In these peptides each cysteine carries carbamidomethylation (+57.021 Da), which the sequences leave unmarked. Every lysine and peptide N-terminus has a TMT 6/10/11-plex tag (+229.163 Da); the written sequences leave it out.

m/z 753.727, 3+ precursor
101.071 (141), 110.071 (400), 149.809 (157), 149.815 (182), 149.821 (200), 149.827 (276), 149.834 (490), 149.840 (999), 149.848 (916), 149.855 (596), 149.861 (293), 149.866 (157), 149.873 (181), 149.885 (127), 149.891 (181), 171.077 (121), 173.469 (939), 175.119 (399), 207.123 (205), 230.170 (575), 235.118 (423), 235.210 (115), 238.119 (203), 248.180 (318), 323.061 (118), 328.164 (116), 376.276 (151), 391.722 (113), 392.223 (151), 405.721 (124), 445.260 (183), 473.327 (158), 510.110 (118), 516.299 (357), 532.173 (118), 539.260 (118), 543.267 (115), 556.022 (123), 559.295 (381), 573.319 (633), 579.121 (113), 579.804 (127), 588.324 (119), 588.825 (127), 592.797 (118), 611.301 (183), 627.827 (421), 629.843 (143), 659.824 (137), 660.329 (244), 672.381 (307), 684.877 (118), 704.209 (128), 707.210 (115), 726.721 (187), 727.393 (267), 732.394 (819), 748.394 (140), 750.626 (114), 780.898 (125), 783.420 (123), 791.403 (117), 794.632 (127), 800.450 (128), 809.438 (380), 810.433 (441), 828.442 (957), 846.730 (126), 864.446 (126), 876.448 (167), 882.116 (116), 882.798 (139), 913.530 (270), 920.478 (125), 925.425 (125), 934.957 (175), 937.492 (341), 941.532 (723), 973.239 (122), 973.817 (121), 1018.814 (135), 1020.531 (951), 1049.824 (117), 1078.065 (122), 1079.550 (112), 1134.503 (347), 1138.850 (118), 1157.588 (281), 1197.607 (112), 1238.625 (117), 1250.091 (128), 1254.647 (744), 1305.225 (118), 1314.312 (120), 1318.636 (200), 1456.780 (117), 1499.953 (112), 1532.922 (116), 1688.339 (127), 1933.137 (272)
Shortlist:
1. GGTAGPGTLPHM[Oxidation]QHLQQQR: confident, 99%
Molecular formula: C92[13C]4H156N31[15N]O29S | Calculated mass: 2258.1541 Da | Bond coverage: 13 of 18 | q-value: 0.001 | Protein match: Uncharacterized protein (CTHT_0010920, G0S0R0) | Location: 461-479 | Measured neutral mass: 2258.159 Da | Order taken from the database: G1-T3, P6-G7
Fragment ions:
imm(Q) 101.071
imm(H) 110.071
y1 175.119
cleaved tag 230.170
b3 445.260
b4 516.299
y4 559.295
b5 573.319
b11++ 588.324
b11++ isotope 588.825
y9++ 611.301
y10-CH4SO++ 627.827
y10++ 659.824
y5 672.381
b7 727.393
prec-CH4SO+++ 732.394
a8 800.450
y6 809.438
b8-H2O 810.433
b8 828.442
a9 913.530
y7-NH3 920.478
y7 937.492
b9 941.532
y8-CH4SO 1020.531
y9-CH4SO 1157.588
y10-CH4SO 1254.647
y10 1318.636

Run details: Species: Thermochaetoides thermophila. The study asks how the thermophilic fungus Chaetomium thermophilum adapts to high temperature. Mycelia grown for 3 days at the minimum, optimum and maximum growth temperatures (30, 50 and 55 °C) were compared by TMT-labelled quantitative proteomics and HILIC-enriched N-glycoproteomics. Experimental condition: strain: CGMCC 3.17990; material: mycelium; medium: CCM medium; time: 3 days growth; temperature: 30, 50 and 55 °C mixed in one TMT set; fraction: 3. Digestion enzyme: trypsin. Recorded with HCD fragmentation (instrument: Q Exactive Plus).